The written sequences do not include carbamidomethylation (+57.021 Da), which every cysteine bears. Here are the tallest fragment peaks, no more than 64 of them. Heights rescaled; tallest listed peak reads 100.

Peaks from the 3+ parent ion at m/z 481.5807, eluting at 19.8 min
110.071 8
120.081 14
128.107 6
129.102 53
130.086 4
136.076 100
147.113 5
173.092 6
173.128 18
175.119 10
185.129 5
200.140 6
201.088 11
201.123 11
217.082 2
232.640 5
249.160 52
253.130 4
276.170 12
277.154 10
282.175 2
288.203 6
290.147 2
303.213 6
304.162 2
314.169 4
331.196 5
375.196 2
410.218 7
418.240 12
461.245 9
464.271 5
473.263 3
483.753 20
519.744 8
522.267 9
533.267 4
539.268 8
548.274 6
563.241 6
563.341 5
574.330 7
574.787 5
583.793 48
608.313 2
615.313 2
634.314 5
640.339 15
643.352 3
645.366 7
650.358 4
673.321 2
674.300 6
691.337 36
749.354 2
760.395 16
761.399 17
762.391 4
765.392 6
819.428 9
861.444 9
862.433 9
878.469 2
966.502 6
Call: YLAEFKSGDERK, firm, 98%
Modifications: none
Molecular formula: C64H99N17O21
Calculated mass: 1441.7201 Da
Error: +0.1 ppm
Bonds covered: 8 of 11
Neutral mass: 1441.720 Da
Labelled peaks: 147.113 -> y1+, 303.213 -> y2+, 691.337 -> y6+, 819.428 -> y7+, 410.218 -> y7++, 966.502 -> y8+, 483.753 -> y8++, 548.274 -> y9++, 583.793 -> y10++, 640.339 -> y11++, 277.154 -> b2+, 129.102 -> y1-H2O+, 130.086 -> y1-NH3+, 673.321 -> y6-H2O+, 539.268 -> y9-H2O++, 574.787 -> y10-H2O++, 249.160 -> a2+, 173.092 -> AE-CO internal, 185.129 -> LA internal, 201.088 -> AE internal, 276.170 -> FK internal, 314.169 -> LAE internal, 120.081 -> imm F, 136.076 -> imm Y

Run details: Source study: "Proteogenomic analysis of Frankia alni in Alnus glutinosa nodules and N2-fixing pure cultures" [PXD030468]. Sample conditions: organism: Frankia alni; strain: ACN14a. Cleaved with trypsin. Instrument | Q Exactive HF.